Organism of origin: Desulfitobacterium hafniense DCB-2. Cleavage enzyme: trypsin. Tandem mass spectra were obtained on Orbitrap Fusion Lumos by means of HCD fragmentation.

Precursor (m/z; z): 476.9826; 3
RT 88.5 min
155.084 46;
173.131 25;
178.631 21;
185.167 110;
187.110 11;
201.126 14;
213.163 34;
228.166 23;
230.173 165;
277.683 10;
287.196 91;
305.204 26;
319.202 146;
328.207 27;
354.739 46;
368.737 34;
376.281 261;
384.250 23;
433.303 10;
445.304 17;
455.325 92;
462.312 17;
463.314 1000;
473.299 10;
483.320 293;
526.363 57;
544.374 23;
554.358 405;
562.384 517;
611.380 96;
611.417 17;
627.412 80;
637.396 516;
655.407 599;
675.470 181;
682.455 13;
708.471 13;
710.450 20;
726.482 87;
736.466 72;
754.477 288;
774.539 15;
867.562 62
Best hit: (tmt)-GPVATVLVSK(tmt) (confidence 99%)
Mods: a TMT 6/10/11-plex tag on the N-terminus and a TMT 6/10/11-plex tag on K10
Chemical formula: C60[13C]8H119N13[15N]2O17
Precursor error: +9.9 ppm
Organism: Desulfitobacterium hafniense
Observed mass: 1427.926 Da
Fragment assignments:
* 463.31 = y2
* 655.41 = b5
* 562.38 = y3
* 637.40 = b5-H2O
* 554.36 = b4
* 483.32 = b3
* 754.48 = b6
* 376.28 = y1
* 675.47 = y4
* 230.17 = whole tag
* 185.17 = int. VL-CO
* 455.33 = a3
* 287.20 = b1
* 726.48 = a6
* 627.41 = a5
* 736.47 = b6-H2O
* 867.56 = b7
* 526.36 = a4
* 213.16 = int. VL
* 173.13 = int. TV-CO
* 384.25 = b2
* 544.37 = y3-H2O
* 445.30 = y2-H2O
* 774.54 = y5
* 201.13 = int. TV
* 187.11 = int. VS